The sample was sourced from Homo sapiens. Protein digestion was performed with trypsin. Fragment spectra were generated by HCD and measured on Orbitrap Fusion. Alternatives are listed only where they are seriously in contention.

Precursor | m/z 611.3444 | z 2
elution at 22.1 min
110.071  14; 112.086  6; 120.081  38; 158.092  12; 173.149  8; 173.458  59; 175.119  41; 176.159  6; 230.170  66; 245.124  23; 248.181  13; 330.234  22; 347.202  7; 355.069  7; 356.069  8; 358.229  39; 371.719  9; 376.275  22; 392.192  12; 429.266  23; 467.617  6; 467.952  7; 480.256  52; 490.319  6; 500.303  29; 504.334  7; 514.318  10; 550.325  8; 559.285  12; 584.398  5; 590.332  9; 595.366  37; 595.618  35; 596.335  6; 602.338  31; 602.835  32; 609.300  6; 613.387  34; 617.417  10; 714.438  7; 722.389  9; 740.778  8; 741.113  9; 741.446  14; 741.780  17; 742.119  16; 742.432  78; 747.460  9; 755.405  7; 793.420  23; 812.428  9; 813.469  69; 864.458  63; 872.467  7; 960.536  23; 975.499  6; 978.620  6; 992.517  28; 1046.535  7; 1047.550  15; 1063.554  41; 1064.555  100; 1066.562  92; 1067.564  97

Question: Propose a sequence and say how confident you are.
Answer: {"(+229.16)-QAALEAFSR": 0.99}

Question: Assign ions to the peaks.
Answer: y1 at 175.119 | y4 at 480.256 | y5 at 609.300 | y6 at 722.389 | y7 at 793.420 | y8 at 864.458 | b1 at 358.229 | b2 at 429.266 | b3 at 500.303 | b4 at 613.387 | b5 at 742.432 | b6 at 813.469 | b7 at 960.536 | y1-NH3 at 158.092 | y2-NH3 at 245.124 | y3-NH3 at 392.192 | a1 at 330.234 | a5 at 714.438 | p-H2O++ at 602.338 | p-NH3++ at 602.835 | imm R-NH3 at 112.086 | imm F at 120.081 | cleaved tag at 230.170

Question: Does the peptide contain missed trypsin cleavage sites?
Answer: Count: 0.

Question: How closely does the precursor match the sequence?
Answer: Referenced to the computed m/z of 611.3431, the error is +2.1 ppm.